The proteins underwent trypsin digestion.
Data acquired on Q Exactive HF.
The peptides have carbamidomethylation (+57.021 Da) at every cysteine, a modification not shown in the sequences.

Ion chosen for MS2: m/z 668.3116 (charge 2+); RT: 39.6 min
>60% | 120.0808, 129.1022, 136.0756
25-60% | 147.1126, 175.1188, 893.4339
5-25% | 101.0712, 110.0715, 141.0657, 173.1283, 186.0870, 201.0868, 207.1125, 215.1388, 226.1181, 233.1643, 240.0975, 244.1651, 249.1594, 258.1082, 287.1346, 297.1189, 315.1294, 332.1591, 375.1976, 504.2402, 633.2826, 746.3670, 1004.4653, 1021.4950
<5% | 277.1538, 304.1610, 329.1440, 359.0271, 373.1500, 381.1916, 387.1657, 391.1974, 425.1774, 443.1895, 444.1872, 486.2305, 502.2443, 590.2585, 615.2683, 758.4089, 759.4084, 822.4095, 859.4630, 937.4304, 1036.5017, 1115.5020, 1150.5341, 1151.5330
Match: no peptide assigned